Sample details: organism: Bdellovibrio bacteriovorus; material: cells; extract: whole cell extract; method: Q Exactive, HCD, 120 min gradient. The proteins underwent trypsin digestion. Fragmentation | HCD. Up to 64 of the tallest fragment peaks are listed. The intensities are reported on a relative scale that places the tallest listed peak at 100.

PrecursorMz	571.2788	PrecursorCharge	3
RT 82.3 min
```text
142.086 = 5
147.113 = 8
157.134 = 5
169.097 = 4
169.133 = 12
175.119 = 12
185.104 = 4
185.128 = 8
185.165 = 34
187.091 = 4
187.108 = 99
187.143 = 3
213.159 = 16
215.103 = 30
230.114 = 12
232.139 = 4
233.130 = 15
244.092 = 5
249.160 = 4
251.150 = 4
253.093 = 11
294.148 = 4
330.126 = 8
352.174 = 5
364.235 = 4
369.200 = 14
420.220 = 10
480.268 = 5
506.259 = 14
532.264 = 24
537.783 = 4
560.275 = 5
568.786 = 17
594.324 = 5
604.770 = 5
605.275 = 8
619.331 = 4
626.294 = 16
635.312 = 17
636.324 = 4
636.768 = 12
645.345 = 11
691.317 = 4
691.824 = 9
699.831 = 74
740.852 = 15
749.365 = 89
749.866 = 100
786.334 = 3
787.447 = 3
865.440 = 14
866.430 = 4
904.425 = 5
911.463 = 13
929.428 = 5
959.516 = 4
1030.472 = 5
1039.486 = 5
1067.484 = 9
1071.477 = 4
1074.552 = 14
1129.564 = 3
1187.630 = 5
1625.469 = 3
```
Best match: DVVFDRN[Deamidated]GYLYHGR
Match probability: 98%
Other contenders: none in contention
Modified residues: deamidation on N7 | Elemental formula: C77H110N22O23 | Calculated monoisotopic mass: 1710.8114 Da | Mass error: +1.8 ppm | Matched intensity: 63% | Bonds covered: 11 of 13 | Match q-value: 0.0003 | Species: Bdellovibrio bacteriovorus | Stretches of unproven order: D1-V2, R6-N7
Marked peaks:
m/z 175.119: y1
m/z 185.104: y3++
m/z 187.108: a2
m/z 215.103: b2
m/z 232.139: y2
m/z 352.174: y3-NH3
m/z 369.200: y3
m/z 532.264: y4
m/z 560.275: y9-NH3++
m/z 568.786: y9++
m/z 626.294: y10++
m/z 645.345: y5
m/z 691.317: y11-NH3++
m/z 699.831: y11++
m/z 740.852: b12++
m/z 749.365: y12++
m/z 749.866: y12++ isotope
m/z 865.440: y7
m/z 904.425: b8
m/z 1039.486: a9
m/z 1067.484: b9